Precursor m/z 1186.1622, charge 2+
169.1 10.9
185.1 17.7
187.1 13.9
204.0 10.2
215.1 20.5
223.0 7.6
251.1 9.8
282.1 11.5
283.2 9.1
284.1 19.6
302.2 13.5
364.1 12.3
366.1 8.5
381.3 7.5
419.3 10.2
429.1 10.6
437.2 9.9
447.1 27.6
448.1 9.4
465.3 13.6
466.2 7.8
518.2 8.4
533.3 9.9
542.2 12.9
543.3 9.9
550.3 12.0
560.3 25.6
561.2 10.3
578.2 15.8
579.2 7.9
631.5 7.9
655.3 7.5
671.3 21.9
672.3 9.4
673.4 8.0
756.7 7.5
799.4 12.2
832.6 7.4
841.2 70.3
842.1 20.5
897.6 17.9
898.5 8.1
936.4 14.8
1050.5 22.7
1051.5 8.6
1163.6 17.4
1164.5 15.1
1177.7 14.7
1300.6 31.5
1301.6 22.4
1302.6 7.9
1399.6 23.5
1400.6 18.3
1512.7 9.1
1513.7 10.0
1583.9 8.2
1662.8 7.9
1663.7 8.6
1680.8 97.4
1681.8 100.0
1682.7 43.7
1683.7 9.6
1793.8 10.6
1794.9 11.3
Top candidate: TLSYLLPAIVHINHQPFLER(+10)
Estimated probability: 0.99
Runners-up: none in contention
Monoisotopic mass: 2370.3088 Da; Matched intensity: 72%; Protein's organism: Homo sapiens; Order not shown by the fragments: T1-L2, P16-E19
Assigned peaks: y14 M+1 at 1681.8, y14 at 1680.8, y14 2+ at 841.2, y10 at 1300.6, b4-H2O at 447.1, b5-H2O at 560.3, y11 at 1399.6, y8 at 1050.5, y10 M+1 at 1301.6, y5 at 671.3, b2 at 215.1, b3-H2O at 284.1, y11 M+1 at 1400.6, y15 2+ at 897.6, y1 at 185.1, y9 at 1163.6, b5 at 578.2, y9 M+1 at 1164.5, y7 at 936.4, a2 at 187.1, b4 at 465.3, b3 at 302.2, y6 at 799.4, a5 at 550.3, y15 M+1 at 1794.9, y15 at 1793.8, b5-H2O M+1 at 561.2, y12 M+1 at 1513.7, a4 at 437.2, y5 M+1 at 672.3, b4-H2O M+1 at 448.1, y12 at 1512.7, y8 M+1 at 1051.5, y14-H2O M+1 at 1663.7, y13 at 1583.9, y14-H2O at 1662.8, b5 M+1 at 579.2

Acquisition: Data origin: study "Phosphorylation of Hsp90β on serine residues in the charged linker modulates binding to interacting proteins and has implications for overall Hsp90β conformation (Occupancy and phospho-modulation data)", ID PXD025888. Species: Homo sapiens. Mass spectrometer used: Orbitrap Fusion. MS2 resolution: low (0.5 m/z tolerance).